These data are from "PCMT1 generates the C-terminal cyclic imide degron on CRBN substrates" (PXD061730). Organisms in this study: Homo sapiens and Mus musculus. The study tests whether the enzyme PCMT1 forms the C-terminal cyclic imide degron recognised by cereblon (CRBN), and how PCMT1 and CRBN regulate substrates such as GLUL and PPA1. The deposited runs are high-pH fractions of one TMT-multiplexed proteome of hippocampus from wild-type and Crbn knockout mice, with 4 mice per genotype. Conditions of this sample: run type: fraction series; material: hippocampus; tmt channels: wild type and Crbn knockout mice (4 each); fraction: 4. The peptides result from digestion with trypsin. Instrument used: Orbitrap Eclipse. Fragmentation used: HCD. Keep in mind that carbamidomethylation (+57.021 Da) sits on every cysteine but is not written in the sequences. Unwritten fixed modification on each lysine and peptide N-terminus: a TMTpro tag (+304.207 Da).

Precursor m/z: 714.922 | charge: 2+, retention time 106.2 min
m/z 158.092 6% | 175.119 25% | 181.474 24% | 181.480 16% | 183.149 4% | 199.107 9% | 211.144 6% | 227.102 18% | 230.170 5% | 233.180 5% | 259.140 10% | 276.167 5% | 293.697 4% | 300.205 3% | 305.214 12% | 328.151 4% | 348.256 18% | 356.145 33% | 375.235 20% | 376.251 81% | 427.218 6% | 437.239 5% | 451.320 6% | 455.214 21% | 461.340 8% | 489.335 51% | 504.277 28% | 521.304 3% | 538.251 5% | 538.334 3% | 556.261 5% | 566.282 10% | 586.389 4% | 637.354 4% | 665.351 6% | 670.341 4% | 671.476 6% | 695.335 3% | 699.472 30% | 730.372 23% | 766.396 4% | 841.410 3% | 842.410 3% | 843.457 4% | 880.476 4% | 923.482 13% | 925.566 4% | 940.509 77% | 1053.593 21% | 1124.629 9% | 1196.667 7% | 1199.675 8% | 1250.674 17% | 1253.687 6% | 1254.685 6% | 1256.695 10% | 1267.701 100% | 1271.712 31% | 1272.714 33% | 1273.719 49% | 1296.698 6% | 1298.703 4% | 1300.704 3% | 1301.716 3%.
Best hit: AIPLPEEVTR
Confidence: 99%
Modified residues: only the fixed ones
Source protein: Elongation factor-like GTPase 1 (Efl1, Q8C0D5)
Measured neutral mass: 1427.829 Da
Order not shown by the fragments: P5-E6
Ion assignments: y1-NH3 (158.092), y1 (175.119), IP-CO internal (183.149), PE-CO internal (199.107), IP internal (211.144), PE internal (227.102), y2-NH3 (259.140), y2 (276.167), intact tag (305.214), a1 (348.256), PEE internal (356.145), y3 (375.235), b1 (376.251), PLPE internal (437.239), PEEV internal (455.214), a2 (461.340), b2 (489.335), y4 (504.277), PEEVT internal (556.261), PLPEE internal (566.282), b3 (586.389), PLPEEV internal (665.351), a4 (671.476), b4 (699.472), y6 (730.372), y7 (843.457), y8-NH3 (923.482), b6 (925.566), y8 (940.509), y9 (1053.593)